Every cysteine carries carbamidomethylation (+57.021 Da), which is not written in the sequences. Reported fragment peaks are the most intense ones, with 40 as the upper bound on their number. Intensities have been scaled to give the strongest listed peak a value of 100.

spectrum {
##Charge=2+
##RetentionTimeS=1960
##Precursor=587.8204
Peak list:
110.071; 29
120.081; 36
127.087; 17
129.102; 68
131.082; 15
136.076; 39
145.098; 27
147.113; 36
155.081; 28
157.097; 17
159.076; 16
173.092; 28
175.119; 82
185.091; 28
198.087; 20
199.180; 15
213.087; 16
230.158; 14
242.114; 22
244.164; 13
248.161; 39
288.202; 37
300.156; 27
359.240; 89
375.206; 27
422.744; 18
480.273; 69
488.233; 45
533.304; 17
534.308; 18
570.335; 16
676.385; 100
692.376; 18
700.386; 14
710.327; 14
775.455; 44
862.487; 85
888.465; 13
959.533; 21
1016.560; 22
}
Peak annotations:
147.113  y1
248.161  y2
676.385  y6
775.455  y7
862.487  y8
959.533  y9
480.273  y9^2
1016.560  y10
159.076  b2
129.102  y1-18
422.744  y8-18^2
198.087  b3-18
131.082  a2
242.114  int. SGP
Match: ASGPSVSDLITK (confident)
Precursor mass error: +1.8 ppm
Matched intensity: 44%
Bonds covered: 7 of 11
Protein match: H1.12 linker histone, cluster member (H1-12, A5PK20)
Observed mass: 1173.626 Da

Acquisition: Sample organism: Bos taurus. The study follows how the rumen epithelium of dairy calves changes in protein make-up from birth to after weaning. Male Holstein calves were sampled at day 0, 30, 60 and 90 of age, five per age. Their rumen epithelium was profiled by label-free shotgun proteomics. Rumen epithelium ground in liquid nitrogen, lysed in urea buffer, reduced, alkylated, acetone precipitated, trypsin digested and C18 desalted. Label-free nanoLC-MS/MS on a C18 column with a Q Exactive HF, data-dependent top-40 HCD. Conditions of this sample: strain: Holstein; material: rumen epithelium. Proteolytic enzyme: trypsin. Fragment spectra were generated by HCD and measured on Q Exactive HF.